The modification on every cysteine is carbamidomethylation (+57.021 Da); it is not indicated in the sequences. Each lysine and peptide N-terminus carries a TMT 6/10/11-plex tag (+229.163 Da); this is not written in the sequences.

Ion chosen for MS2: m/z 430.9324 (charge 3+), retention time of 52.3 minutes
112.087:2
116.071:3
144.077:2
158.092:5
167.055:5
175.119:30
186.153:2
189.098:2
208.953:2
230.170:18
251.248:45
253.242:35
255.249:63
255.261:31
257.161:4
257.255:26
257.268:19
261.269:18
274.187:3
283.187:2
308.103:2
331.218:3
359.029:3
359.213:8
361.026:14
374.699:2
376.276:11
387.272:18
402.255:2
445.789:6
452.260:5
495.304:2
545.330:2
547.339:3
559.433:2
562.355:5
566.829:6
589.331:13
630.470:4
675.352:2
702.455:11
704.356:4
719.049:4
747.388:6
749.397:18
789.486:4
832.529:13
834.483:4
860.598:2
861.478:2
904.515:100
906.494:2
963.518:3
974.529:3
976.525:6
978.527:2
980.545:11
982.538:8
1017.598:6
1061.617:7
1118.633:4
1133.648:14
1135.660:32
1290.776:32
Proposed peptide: KDSDIVR
Conf.: 99%
Other contenders: none found
Mods: only the fixed ones | Bond coverage: 6 of 6 | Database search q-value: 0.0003 | Precursor neutral mass: 1289.775 Da | Residues the ladder does not order: none
Marked peaks:
  112.087 imm. R-NH3
  158.092 y1-NH3
  175.119 y1
  230.170 intact tag
  257.161 y2-NH3
  274.187 y2
  387.272 y3
  559.433 a1
  589.331 y5
  702.455 b2
  704.356 y6
  789.486 b3
  904.515 b4
  1017.598 b5
  1290.776 precursor

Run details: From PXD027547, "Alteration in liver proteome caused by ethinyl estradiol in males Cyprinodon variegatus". Organism: Cyprinodon variegatus. Conditions of this sample: run type: fraction series; material: liver; sex: male; TMT mix: 5 ethinyl estradiol 100 ng/L pools and 5 solvent control (DMSO) pools; time: 7 days exposure. The proteins were cleaved with trypsin. The instrument was LTQ Orbitrap Elite.